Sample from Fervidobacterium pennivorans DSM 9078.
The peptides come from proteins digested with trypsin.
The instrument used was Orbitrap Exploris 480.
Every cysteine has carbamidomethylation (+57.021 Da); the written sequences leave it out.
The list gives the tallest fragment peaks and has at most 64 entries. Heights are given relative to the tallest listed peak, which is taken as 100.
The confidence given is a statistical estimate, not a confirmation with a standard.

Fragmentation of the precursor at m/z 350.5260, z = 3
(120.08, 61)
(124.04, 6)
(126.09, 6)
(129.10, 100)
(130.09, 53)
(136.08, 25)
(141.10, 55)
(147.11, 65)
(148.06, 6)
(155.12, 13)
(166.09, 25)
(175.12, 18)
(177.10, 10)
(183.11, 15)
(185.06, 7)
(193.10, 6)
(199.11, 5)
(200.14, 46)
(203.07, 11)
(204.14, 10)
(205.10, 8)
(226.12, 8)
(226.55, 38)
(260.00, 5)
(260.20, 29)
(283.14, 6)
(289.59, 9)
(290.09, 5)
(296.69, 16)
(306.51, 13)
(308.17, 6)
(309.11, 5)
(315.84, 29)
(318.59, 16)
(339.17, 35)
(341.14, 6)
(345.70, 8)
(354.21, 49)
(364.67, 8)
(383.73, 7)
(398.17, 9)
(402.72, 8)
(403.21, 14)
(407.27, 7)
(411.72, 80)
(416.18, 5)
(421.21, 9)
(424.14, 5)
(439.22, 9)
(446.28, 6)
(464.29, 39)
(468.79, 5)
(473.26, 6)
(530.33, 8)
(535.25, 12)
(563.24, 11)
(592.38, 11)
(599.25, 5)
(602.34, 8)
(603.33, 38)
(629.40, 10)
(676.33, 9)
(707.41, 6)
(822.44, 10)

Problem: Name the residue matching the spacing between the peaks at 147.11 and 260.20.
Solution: It works out to 113.09, which fits leucine or isoleucine (L/I) (residue mass 113.08).

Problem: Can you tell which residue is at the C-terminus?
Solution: Lysine, written K.

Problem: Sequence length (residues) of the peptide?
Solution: 9 amino acid residues.

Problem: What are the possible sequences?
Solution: NIDDKGFLK 99%

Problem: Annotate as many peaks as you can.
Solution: 120.08 = imm. F, 129.10 = y1-H2O, 130.09 = y1-NH3, 147.11 = y1, 177.10 = int(GF-CO), 200.14 = a2, 204.14 = y3^2, 205.10 = int(GF), 260.20 = y2, 296.69 = y5^2, 345.70 = y6-NH3^2, 354.21 = y6^2, 402.72 = y7-H2O^2, 403.21 = y7-NH3^2, 407.27 = y3, 411.72 = y7^2, 416.18 = int(DDKG), 446.28 = y4-H2O, 464.29 = y4, 592.38 = y5, 707.41 = y6, 822.44 = y7

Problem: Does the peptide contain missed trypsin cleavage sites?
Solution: The chain stayed uncut after K5, which makes 1.

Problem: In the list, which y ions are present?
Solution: y1, y2, y3, y4, y5, y6 and y7.

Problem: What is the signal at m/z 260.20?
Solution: The ion y2 accounts for m/z 260.20: the last 2 residues (LK), charge 1+.

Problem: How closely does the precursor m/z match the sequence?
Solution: Since the calculated m/z is 350.5257, the error works out to +0.8 ppm.